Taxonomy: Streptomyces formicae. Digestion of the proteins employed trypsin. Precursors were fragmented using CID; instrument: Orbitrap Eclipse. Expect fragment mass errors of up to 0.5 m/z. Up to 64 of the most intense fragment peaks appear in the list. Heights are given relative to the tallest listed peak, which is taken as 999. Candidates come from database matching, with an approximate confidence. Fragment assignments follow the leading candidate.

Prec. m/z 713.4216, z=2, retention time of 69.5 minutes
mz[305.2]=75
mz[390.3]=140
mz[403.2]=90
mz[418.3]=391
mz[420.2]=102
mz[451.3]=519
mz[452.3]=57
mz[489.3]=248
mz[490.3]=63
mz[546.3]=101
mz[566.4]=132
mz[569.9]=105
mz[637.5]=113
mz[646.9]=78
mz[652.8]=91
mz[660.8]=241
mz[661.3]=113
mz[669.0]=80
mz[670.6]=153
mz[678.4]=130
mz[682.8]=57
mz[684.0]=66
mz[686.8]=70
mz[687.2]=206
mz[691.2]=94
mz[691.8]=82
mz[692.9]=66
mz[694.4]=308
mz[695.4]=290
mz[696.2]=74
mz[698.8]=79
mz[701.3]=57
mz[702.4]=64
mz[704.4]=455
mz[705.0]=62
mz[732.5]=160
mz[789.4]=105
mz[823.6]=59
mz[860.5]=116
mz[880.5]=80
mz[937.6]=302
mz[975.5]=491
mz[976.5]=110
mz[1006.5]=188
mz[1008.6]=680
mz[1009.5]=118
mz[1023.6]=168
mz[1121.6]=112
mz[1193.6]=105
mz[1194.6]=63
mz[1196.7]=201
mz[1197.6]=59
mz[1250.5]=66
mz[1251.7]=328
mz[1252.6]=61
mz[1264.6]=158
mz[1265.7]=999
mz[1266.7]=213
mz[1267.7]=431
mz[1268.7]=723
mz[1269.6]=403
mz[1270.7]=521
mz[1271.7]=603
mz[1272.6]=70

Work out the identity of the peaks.
  451.3 y1
  566.4 y2
  637.5 y3
  694.4 y4
  880.5 y5
  937.6 y6
  1008.6 y7
  418.3 b1
  489.3 b2
  546.3 b3
  732.5 b4
  789.4 b5
  860.5 b6
  975.5 b7
  390.3 a1
  704.4 parent-H2O^2
  452.3 y1+i
  490.3 b2+i
  976.5 b7+i
  1009.5 y7+i

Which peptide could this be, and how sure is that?
- (tmtpro)-IAGWGADK(tmtpro) (0.99)

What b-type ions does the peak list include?
b1, b2, b3, b4, b5, b6 and b7.

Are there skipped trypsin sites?
Missed cleavages: none.